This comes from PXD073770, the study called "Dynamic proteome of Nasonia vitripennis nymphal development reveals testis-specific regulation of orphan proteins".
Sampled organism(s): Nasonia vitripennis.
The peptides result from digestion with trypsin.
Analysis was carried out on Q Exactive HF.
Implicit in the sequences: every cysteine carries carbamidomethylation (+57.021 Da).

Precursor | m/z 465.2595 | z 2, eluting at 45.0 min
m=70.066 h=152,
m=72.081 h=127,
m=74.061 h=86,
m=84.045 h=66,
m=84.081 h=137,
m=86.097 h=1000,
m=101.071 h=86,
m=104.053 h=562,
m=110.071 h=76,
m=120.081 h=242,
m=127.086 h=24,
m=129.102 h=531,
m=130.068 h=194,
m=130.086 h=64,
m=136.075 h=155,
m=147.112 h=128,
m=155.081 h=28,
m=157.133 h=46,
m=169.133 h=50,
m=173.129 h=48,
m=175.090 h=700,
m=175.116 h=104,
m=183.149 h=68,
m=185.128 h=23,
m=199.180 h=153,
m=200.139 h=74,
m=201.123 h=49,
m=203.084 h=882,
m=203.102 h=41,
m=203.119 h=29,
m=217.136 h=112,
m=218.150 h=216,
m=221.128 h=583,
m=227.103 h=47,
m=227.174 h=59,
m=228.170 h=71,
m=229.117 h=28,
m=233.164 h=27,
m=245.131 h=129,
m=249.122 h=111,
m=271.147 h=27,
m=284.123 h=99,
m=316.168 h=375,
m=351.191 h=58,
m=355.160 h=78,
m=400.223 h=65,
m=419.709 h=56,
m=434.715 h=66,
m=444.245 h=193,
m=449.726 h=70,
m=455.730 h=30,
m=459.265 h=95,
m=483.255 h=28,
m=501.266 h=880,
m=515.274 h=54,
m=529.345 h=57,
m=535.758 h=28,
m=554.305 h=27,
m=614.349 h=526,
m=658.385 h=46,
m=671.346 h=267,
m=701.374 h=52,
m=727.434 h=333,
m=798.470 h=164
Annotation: 147.112: y1 +K, 218.150: y2 +A, 444.245: y4 +PE, 501.266: y5 +G, 614.349: y6 +L, 727.434: y7 +L, 798.470: y8 +A, 203.084: b2 +MA, 316.168: b3 +L, 129.102: y1-H2O, 130.086: y1-NH3, 200.139: y2-H2O, 201.123: y2-NH3, 483.255: y5-H2O, 175.090: a2, 127.086: int. GP-CO, 155.081: int. GP, 157.133: int. AL-CO, 185.128: int. AL, 199.180: int. LL-CO, 227.103: int. PE, 227.174: int. LL, 284.123: int. GPE, 355.160: int. GPEA, 70.066: immonium P, 84.045: immonium E-H2O, 84.081: immonium K-NH3, 86.097: immonium L/I, 104.053: immonium M
Call: MALLGPEAK (99%)
Modified residues: none
Elemental formula: C41H72N10O12S
Theoretical neutral mass: 928.5052 Da
Precursor error: -0.8 ppm
Backbone bonds with an ion: 7 of 8